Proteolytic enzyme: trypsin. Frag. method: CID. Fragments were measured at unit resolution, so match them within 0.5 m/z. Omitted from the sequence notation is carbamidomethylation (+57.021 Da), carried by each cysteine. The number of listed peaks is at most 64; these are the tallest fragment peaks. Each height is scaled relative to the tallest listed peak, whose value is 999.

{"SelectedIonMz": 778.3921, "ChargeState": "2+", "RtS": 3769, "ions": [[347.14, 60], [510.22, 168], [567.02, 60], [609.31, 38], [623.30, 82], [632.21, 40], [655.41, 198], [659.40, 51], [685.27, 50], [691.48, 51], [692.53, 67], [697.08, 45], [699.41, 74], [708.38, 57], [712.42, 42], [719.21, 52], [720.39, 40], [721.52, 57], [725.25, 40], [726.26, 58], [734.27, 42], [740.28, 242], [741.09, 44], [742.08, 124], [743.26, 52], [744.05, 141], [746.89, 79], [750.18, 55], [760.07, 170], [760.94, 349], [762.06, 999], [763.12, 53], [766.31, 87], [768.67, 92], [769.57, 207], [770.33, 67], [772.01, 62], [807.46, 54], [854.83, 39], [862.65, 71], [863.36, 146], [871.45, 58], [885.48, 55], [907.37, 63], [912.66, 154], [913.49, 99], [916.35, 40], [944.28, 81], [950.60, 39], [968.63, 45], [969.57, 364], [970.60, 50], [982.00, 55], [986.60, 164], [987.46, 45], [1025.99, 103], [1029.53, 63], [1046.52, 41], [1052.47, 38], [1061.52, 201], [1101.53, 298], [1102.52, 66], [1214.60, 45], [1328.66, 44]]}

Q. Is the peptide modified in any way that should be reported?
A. None to report.

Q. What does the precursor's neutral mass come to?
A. Using (m/z − 1.00728) × 2, the mass is 1554.770 Da.

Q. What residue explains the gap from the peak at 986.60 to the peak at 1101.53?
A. It works out to 114.93, which fits aspartate (D) (residue mass 115.03).

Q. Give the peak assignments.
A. {"y(3) +ATR": 347.14, "y(4) +Y": 510.22, "y(5) +L": 623.30, "y(7) +TF": 871.45, "y(8) +D": 986.60, "y(9) +D": 1101.53, "y(10) +L": 1214.60, "y(11) +N": 1328.66, "b(6)": 685.27, "b(9) +TFL": 1046.52, "b(8)-NH3": 916.35, "b(9)-NH3": 1029.53, "precursor-H2O²⁺": 769.57, "y(8) M+1": 987.46, "y(9) M+1": 1102.52}

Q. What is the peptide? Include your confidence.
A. LNNLDDTFLYATR - secure

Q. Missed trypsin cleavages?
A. None were missed.

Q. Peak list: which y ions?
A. y3, y4, y5, y7, y8, y9, y10 and y11.